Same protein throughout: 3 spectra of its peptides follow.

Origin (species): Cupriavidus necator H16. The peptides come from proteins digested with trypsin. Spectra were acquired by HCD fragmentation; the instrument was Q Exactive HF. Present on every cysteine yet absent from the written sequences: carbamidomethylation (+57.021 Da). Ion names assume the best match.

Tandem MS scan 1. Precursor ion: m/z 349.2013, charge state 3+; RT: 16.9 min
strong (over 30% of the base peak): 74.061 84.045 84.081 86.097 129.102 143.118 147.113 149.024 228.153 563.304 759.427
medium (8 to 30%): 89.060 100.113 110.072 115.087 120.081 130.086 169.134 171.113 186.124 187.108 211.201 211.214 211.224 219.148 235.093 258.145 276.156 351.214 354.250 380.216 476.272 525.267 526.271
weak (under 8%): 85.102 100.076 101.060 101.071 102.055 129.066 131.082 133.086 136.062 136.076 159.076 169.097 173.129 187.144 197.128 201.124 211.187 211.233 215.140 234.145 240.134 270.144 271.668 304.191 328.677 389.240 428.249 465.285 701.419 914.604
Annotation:
y1	147.113
y1 2+	74.061
y2	276.156
y3	389.240
y4	476.272
y5	563.304
y7	759.427
y7 2+	380.216
b2	159.076
y1-H2O	129.102
y1-NH3	130.086
y2-H2O	258.145
b3-NH3	270.144
b5-H2O	465.285
a2	131.082
immonium E-H2O	84.045
immonium K-NH3	84.081
immonium L/I	86.097
immonium E	102.055
Match: TGKPVSSIEK
Confidence: 99%

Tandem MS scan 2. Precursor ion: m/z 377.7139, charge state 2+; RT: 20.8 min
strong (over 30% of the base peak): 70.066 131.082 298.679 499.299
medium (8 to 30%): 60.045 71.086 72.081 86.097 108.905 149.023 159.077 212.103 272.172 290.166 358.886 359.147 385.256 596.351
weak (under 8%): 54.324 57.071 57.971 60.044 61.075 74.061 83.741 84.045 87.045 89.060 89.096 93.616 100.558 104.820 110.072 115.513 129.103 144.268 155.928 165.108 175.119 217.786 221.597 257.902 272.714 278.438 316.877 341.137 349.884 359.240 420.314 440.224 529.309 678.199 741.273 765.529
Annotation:
y1	175.119
y2	272.172
y3	385.256
y4	499.299
y5	596.351
y5 2+	298.679
b2	159.077
y5-NH3 2+	290.166
a1	60.045
a2	131.082
int PN	212.103
immonium P	70.066
immonium L/I	86.097
Match: SAPNLPR
Confidence: 99%

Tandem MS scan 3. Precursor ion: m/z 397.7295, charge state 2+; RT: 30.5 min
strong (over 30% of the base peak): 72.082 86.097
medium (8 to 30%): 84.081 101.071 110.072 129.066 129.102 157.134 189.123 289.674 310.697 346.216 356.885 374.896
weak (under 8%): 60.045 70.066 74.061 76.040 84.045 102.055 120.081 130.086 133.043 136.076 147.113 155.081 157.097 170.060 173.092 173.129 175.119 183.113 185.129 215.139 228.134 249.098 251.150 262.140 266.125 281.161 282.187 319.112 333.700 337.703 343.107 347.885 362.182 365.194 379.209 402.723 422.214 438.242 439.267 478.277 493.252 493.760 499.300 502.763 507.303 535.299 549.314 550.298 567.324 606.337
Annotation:
y1	76.040
y2	189.123
y4	439.267
y5	567.324
y6 2+	333.700
b2	129.066
b3	228.134
b5	493.252
b6	606.337
y5-NH3	550.298
a2	101.071
int GV-CO	129.102
int GV	157.097
int HL	251.150
int QH	266.125
int VQH	365.194
int QHL	379.209
int GVQH	422.214
int VQHL	478.277
immonium V	72.082
immonium Q-NH3	84.045
immonium L/I	86.097
immonium H	110.072
Match: AGVQHLLG
Confidence: 99%

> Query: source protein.
Malate dehydrogenase (mdh, Q0K8F5).

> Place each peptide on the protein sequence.
SAPNLPR (144-150), TGKPVSSIEK (172-181), AGVQHLLG (320-327).

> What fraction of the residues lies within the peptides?
8% (25 of 327 residues).